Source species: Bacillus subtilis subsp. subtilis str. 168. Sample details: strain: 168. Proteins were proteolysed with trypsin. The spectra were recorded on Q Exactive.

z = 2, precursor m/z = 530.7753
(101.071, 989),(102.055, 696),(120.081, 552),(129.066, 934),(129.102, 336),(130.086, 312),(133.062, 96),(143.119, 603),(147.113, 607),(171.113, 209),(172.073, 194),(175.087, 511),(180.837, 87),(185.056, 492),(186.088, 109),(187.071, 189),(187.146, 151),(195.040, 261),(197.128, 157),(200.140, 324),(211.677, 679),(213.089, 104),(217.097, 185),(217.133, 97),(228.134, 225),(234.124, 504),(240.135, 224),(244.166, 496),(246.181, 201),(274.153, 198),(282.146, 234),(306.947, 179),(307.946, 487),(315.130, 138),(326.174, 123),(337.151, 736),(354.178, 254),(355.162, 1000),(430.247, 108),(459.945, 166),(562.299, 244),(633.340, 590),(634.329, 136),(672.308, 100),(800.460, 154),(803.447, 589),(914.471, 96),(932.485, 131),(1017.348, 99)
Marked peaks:
  101.071 a2
  129.066 b2
  102.055 imm(E)
  147.113 y1
  633.340 y5
  803.447 y7
  129.102 y1-H2O
  130.086 y1-NH3
  562.299 y4
  246.181 y2
  315.130 b4
  932.485 y8
  430.247 y3-H2O
  914.471 y8-H2O
Possible peptides: {"GAEGLANW[+15.9949]VK": 0.75, "none of these": 0.25}
Precursor neutral mass: 1059.536 Da